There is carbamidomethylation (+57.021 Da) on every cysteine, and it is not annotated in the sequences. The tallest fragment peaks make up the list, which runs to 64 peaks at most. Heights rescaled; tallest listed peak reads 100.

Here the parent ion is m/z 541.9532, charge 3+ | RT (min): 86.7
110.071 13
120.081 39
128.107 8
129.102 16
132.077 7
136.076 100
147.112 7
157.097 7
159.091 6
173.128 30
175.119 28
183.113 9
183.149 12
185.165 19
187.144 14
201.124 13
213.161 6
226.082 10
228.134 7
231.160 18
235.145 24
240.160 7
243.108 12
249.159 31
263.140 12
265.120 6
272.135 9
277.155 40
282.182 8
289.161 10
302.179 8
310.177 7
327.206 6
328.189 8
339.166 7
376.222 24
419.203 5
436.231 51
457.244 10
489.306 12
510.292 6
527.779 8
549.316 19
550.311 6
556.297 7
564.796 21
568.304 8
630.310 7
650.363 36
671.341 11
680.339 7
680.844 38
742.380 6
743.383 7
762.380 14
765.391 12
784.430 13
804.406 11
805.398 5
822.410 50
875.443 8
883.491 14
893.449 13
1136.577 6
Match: IYVINQAGDTIFNR - 99%
Modified residues: none | Monoisotopic mass: 1622.8417 Da | Precursor mass error: -2.4 ppm | Cleavages seen: 11 of 13 | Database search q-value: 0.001 | Observed mass: 1622.838 Da | Cleavage: one end was not made by the enzyme | Residues whose order the peaks leave open: I1-Y2, N5-Q6
Annotation:
m/z 136.076: imm Y
m/z 436.231: y3
m/z 822.410: y7
m/z 277.155: b2
m/z 120.081: imm F
m/z 650.363: y5
m/z 249.159: a2
m/z 175.119: y1
m/z 235.145: internal YV-28
m/z 376.222: b3
m/z 185.165: internal VI-28
m/z 549.316: y4
m/z 893.449: y8
m/z 784.430: b7-18
m/z 765.391: y6
m/z 263.140: internal YV
m/z 243.108: internal NQ
m/z 489.306: b4
m/z 804.406: y7-18
m/z 289.161: y2
m/z 272.135: y2-17
m/z 875.443: y8-18
m/z 228.134: internal IN
m/z 327.206: internal VIN
m/z 213.161: internal VI
m/z 419.203: y3-17

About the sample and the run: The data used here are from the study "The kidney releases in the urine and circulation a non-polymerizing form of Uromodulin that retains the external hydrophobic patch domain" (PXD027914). In terms of species, the sample is from Homo sapiens. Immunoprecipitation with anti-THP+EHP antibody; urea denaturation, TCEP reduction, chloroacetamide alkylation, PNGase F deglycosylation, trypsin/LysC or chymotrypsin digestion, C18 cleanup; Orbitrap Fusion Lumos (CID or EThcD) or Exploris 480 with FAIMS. Experimental condition: material: urine; method: Orbitrap Exploris 480, FAIMS 3 compensation voltages, 180 min gradient. Proteolytic enzyme: trypsin. The experiment used HCD for fragmentation.